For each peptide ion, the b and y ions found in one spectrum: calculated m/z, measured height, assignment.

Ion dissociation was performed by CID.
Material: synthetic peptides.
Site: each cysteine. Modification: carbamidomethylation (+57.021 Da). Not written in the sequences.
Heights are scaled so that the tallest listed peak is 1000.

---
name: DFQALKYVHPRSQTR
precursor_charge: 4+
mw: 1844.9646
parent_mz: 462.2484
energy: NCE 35
mass: [175.119, 216.458, 246.132, 248.809, 263.103, 276.167, 294.495, 324.183, 327.518, 352.192, 368.194, 372.709, 381.872, 391.161, 400.545, 404.225, 424.570, 433.724, 441.239, 452.579, 481.589, 483.258, 485.944, 490.773, 491.257, 528.630, 551.788, 557.958, 572.305, 575.282, 577.653, 636.352, 647.358, 678.365, 692.894, 703.377, 728.413, 744.411, 792.442, 865.976, 866.441, 965.509, 1199.621]
y: [39, 1, 15, 1, 69, 53, 32, 3, 9, 5, 1, 357, 40, 31, 7, 16, 193, 417, 286, 17, 1, 11, 746, 97, 97, 1000, 75, 11, 331, 44, 106, 77, 1, 25, 38, 7, 6, 1, 2, 1, 26, 17, 1]
ann: ["y_1", "y_5^3", "y_4^2", "y_6^3", "b_2", "y_2", "y_7^3", "y_5^2", "y_8^3", "b_6^2", "b_9^3", "y_6^2", "y_9^3", "b_3", "b_10^3", "y_3", "y_10^3", "b_7^2", "y_7^2", "b_11^3", "b_12^3", "b_8^2", "y_12^3", "y_8^2", "y_4", "y_13^3", "b_9^2", "b_14^3", "y_9^2", "b_5", "y_14^3", "y_10^2", "y_5", "b_11^2", "y_11^2", "b_6", "y_12^2", "y_6", "y_13^2", "y_14^2", "b_7", "b_8", "b_10"]

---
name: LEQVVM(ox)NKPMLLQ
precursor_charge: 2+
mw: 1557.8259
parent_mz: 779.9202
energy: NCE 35
mass: [243.134, 260.160, 365.220, 371.193, 373.245, 422.241, 470.261, 495.759, 504.285, 528.281, 545.293, 569.329, 593.802, 594.828, 601.338, 650.344, 658.857, 706.886, 716.365, 723.378, 729.433, 830.408, 843.476, 958.503, 990.511, 1055.555, 1089.579, 1186.596, 1188.648, 1299.680, 1316.707, 1412.764, 1445.749]
y: [63, 203, 1, 238, 73, 5, 297, 6, 15, 16, 11, 407, 55, 18, 535, 360, 452, 1000, 294, 48, 216, 232, 325, 416, 651, 45, 478, 189, 212, 523, 26, 439, 1]
ann: ["b_2", "y_2", "y_6^2", "b_3", "y_3", "y_7^2", "b_4", "y_8^2", "y_4", "b_9^2", "y_9^2", "b_5", "b_10^2", "y_10^2", "y_5", "b_11^2", "y_11^2", "b_12^2", "b_6", "y_12^2", "y_6", "b_7", "y_7", "b_8", "y_8", "b_9", "y_9", "b_10", "y_10", "b_11", "y_11", "b_12", "y_12"]

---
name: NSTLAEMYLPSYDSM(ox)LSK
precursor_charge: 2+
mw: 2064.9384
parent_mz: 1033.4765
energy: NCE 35
mass: [303.130, 347.229, 416.214, 487.251, 494.264, 522.239, 578.781, 581.296, 616.294, 660.313, 696.323, 725.833, 747.334, 790.355, 859.387, 882.415, 910.398, 932.939, 946.419, 976.455, 1023.482, 1043.471, 1120.534, 1156.555, 1207.566, 1319.619, 1370.630, 1450.659, 1485.657, 1572.689, 1579.702, 1650.739, 1719.724, 1763.823, 1832.808, 1919.840]
y: [8, 12, 16, 33, 14, 13, 9, 51, 54, 15, 56, 10, 43, 46, 50, 40, 160, 31, 56, 24, 230, 1000, 15, 476, 16, 287, 32, 128, 21, 11, 97, 68, 15, 8, 15, 17]
ann: ["b_3", "y_3", "b_4", "b_5", "y_4", "y_9^2", "y_10^2", "y_5", "b_6", "y_11^2", "y_6", "y_12^2", "b_7", "y_13^2", "y_7", "y_15^2", "b_8", "y_16^2", "y_8", "y_17^2", "b_9", "y_9", "b_10", "y_10", "b_11", "y_11", "b_12", "y_12", "b_13", "b_14", "y_13", "y_14", "b_15", "y_15", "b_16", "b_17"]

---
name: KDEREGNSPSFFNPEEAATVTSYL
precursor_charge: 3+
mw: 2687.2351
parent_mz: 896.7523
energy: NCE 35
mass: [295.165, 358.172, 373.172, 382.197, 415.194, 458.710, 483.245, 507.236, 529.273, 582.313, 624.286, 658.315, 683.361, 697.820, 715.337, 754.842, 803.368, 825.435, 829.380, 916.412, 932.411, 954.478, 967.929, 1003.448, 1013.465, 1053.972, 1083.520, 1100.497, 1103.506, 1154.030, 1158.543, 1180.573, 1197.546, 1223.064, 1247.565, 1279.078, 1294.616, 1441.685, 1508.676, 1605.729, 1675.785, 1772.838, 1859.870]
y: [84, 76, 27, 65, 50, 81, 138, 21, 47, 81, 145, 86, 140, 362, 70, 769, 246, 114, 115, 36, 231, 56, 136, 415, 37, 261, 107, 35, 1000, 656, 75, 334, 902, 182, 44, 624, 79, 10, 4, 7, 3, 11, 4]
ann: ["y_2", "b_6^2", "b_3", "y_3", "b_7^2", "b_8^2", "y_4", "b_9^2", "b_4", "y_5", "b_11^2", "b_5", "y_6", "b_12^2", "b_6", "b_13^2", "b_14^2", "y_8", "b_7", "b_8", "b_16^2", "y_9", "b_17^2", "b_18^2", "b_9", "b_19^2", "y_10", "b_10", "b_20^2", "b_21^2", "y_21^2", "y_11", "b_22^2", "y_22^2", "b_11", "b_23^2", "y_12", "y_13", "b_13", "b_14", "y_15", "y_16", "y_17"]

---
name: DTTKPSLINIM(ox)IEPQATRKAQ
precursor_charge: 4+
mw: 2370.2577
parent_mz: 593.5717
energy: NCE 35
mass: [173.608, 217.082, 218.114, 225.470, 268.156, 272.142, 300.507, 302.182, 318.130, 337.701, 343.521, 346.208, 372.200, 381.216, 401.730, 428.742, 430.227, 446.225, 450.257, 485.764, 502.310, 505.936, 514.778, 542.306, 571.320, 603.357, 610.336, 615.824, 630.309, 642.687, 644.838, 672.366, 674.394, 676.026, 685.386, 701.380, 736.887, 742.403, 743.393, 758.401, 785.413, 802.453, 814.943, 849.443, 856.477, 871.485, 899.506, 935.485, 963.527, 970.520, 1013.536, 1027.575, 1028.548, 1077.583, 1078.099, 1083.604, 1113.102, 1128.623, 1141.632, 1230.640]
y: [2, 20, 5, 2, 2, 4, 12, 4, 7, 3, 4, 3, 7, 7, 5, 47, 76, 64, 69, 82, 15, 527, 155, 180, 369, 7, 11, 82, 14, 66, 1000, 43, 13, 18, 42, 446, 41, 142, 271, 421, 19, 5, 21, 3, 169, 3, 8, 4, 9, 178, 1, 2, 2, 1, 1, 17, 1, 1, 1, 3]
ann: ["y_3^2", "b_2", "y_2", "y_6^3", "y_7^3", "b_5^2", "y_8^3", "y_5^2", "b_3", "y_6^2", "y_9^3", "y_3", "b_7^2", "y_10^3", "y_7^2", "b_8^2", "y_11^3", "b_4", "y_8^2", "b_9^2", "y_4", "y_13^3", "y_9^2", "b_10^2", "y_10^2", "y_5", "y_16^3", "b_11^2", "b_6", "y_17^3", "y_11^2", "b_12^2", "y_6", "b_18^3", "y_18^3", "y_12^2", "b_13^2", "b_20^3", "b_7", "y_13^2", "b_14^2", "y_7", "y_14^2", "b_15^2", "b_8", "y_15^2", "y_8", "b_17^2", "y_17^2", "b_9", "b_18^2", "y_18^2", "y_9", "b_19^2", "y_19^2", "b_10", "b_20^2", "y_20^2", "y_10", "b_11"]

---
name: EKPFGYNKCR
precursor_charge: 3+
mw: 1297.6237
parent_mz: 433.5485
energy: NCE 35
mass: [168.078, 175.119, 178.102, 232.126, 258.145, 280.147, 289.147, 335.150, 355.198, 361.679, 370.679, 399.190, 418.701, 463.245, 472.724, 482.748, 502.266, 521.250, 559.287, 562.763, 577.287, 585.298, 722.351, 740.351, 797.372, 836.394, 944.441, 964.489]
y: [3, 16, 2, 6, 10, 3, 16, 20, 11, 5, 6, 74, 46, 75, 31, 6, 31, 1000, 6, 18, 24, 19, 1, 1, 8, 1, 1, 1]
ann: ["y_2^2", "y_1", "b_3^2", "y_3^2", "b_2", "b_5^2", "y_4^2", "y_2", "b_3", "b_6^2", "y_5^2", "y_6^2", "b_7^2", "y_3", "y_7^2", "b_8^2", "b_4", "y_8^2", "b_5", "b_9^2", "y_4", "y_9^2", "b_6", "y_5", "y_6", "b_7", "y_7", "b_8"]

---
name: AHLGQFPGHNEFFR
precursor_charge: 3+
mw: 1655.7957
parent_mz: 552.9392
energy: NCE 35
mass: [175.119, 190.108, 209.103, 235.132, 254.137, 322.187, 327.672, 376.198, 379.209, 425.204, 453.714, 469.256, 473.238, 502.241, 507.267, 575.775, 594.781, 598.298, 639.804, 654.336, 668.315, 712.341, 724.857, 741.849, 751.389, 793.387, 808.410, 849.400, 906.422, 945.469, 1003.474, 1150.543, 1278.601]
y: [4, 1, 164, 1, 2, 107, 3, 3, 5, 45, 3, 28, 34, 125, 20, 69, 17, 21, 11, 35, 467, 68, 1000, 16, 3, 4, 14, 10, 17, 1, 92, 8, 1]
ann: ["y_1", "b_4^2", "b_2", "y_3^2", "b_5^2", "y_2", "b_6^2", "b_7^2", "b_4", "y_6^2", "y_7^2", "y_3", "b_9^2", "y_8^2", "b_5", "y_9^2", "b_11^2", "y_4", "y_10^2", "b_6", "y_11^2", "y_5", "y_12^2", "b_13^2", "b_7", "y_13^2", "b_8", "y_6", "y_7", "b_9", "y_8", "y_9", "y_10"]

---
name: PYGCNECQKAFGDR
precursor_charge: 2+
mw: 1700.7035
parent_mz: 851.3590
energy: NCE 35
mass: [261.123, 290.146, 318.145, 347.167, 411.217, 478.175, 491.232, 494.236, 565.273, 569.226, 592.218, 612.775, 678.279, 692.790, 693.368, 721.261, 721.301, 764.303, 802.833, 821.426, 881.292, 981.457, 1009.350, 1110.500, 1137.445, 1208.482, 1224.543, 1355.551, 1384.573, 1441.595, 1527.599, 1604.658]
y: [14, 32, 27, 116, 11, 50, 36, 323, 457, 8, 46, 48, 17, 56, 304, 1000, 1000, 42, 572, 203, 23, 264, 59, 153, 232, 159, 154, 132, 43, 135, 208, 3]
ann: ["b_2", "y_2", "b_3", "y_3", "y_7^2", "b_4", "y_8^2", "y_4", "y_5", "b_9^2", "b_5", "y_10^2", "b_11^2", "y_11^2", "y_6", "b_6", "y_12^2", "b_13^2", "y_13^2", "y_7", "b_7", "y_8", "b_8", "y_9", "b_9", "b_10", "y_10", "b_11", "y_11", "y_12", "b_13", "y_13"]

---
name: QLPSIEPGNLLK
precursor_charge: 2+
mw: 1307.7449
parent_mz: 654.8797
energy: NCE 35
mass: [242.150, 260.197, 339.203, 373.281, 426.235, 442.266, 487.324, 534.308, 539.319, 544.345, 590.850, 641.398, 668.361, 765.414, 770.441, 822.436, 883.525, 936.479, 970.557, 1049.563, 1067.609, 1162.647, 1180.694]
y: [121, 9, 10, 8, 8, 2, 3, 1000, 29, 9, 31, 406, 32, 3, 361, 2, 47, 3, 32, 11, 778, 13, 2]
ann: ["b_2", "y_2", "b_3", "y_3", "b_4", "y_8^2", "y_4", "y_10^2", "b_5", "y_5", "y_11^2", "y_6", "b_6", "b_7", "y_7", "b_8", "y_8", "b_9", "y_9", "b_10", "y_10", "b_11", "y_11"]

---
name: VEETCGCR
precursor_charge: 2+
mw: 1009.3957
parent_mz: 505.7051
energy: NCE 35
mass: [175.119, 229.118, 276.604, 335.150, 358.161, 392.171, 456.171, 459.209, 552.202, 653.249, 676.261, 782.292, 836.291]
y: [147, 350, 98, 86, 186, 168, 181, 294, 208, 407, 164, 1000, 49]
ann: ["y_1", "b_2", "y_4^2", "y_2", "b_3", "y_3", "y_7^2", "b_4", "y_4", "y_5", "b_6", "y_6", "b_7"]

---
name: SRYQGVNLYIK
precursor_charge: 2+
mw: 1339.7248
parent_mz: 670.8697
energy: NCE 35
mass: [244.140, 260.197, 325.697, 346.180, 375.231, 403.201, 407.204, 423.260, 459.743, 467.771, 535.262, 536.344, 541.275, 549.303, 592.284, 597.817, 627.354, 650.387, 691.352, 749.456, 805.395, 806.477, 918.479, 934.536, 1081.542, 1097.599, 1194.627]
y: [42, 207, 2, 11, 2, 35, 25, 172, 322, 10, 90, 92, 131, 11, 42, 42, 27, 121, 164, 15, 225, 187, 668, 36, 1000, 97, 590]
ann: ["b_2", "y_2", "y_5^2", "b_6^2", "y_6^2", "b_7^2", "b_3", "y_3", "b_8^2", "y_8^2", "b_4", "y_4", "b_9^2", "y_9^2", "b_5", "b_10^2", "y_10^2", "y_5", "b_6", "y_6", "b_7", "y_7", "b_8", "y_8", "b_9", "y_9", "b_10"]